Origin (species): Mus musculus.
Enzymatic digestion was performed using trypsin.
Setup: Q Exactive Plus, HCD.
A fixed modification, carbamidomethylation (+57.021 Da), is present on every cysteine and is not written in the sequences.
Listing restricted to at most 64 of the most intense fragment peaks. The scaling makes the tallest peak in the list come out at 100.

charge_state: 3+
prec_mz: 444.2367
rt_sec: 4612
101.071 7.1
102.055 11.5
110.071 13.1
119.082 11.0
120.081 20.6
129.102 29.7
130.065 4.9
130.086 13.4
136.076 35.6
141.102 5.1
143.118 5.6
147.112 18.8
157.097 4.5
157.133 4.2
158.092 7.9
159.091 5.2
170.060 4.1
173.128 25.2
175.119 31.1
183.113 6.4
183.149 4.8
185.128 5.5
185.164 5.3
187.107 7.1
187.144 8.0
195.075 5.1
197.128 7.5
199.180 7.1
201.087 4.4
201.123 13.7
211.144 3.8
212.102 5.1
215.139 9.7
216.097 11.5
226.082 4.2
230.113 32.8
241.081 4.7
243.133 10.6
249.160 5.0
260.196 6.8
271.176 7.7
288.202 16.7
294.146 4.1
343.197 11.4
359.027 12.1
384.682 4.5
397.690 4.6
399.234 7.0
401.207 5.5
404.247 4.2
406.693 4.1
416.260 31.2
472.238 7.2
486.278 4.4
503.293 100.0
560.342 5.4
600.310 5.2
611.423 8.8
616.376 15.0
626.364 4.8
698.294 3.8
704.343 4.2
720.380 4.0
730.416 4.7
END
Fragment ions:
mz,ion
175.12,y1 +R
288.20,y2 +L
416.26,y3 +Q
503.29,y4 +S
616.38,y5 +I
730.42,y6 +N
230.11,b2 +TQ
343.20,b3 +L
472.24,b4 +E
158.09,y1-17
271.18,y2-17
399.23,y3-17
212.10,b2-18
698.29,b6-17
101.07,imm(Q)
102.06,imm(E)
Peptide call: TQLEENISQLR
Probability: 99%
Mods: none
Monoisotopic mass: 1329.6888 Da
Mass error: -0.4 ppm
Share of listed intensity explained: 42%
Bond coverage: 9 of 10
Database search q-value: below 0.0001
Protein's organism: Mus musculus
Neutral mass: 1329.688 Da
Order taken from the database: T1-Q2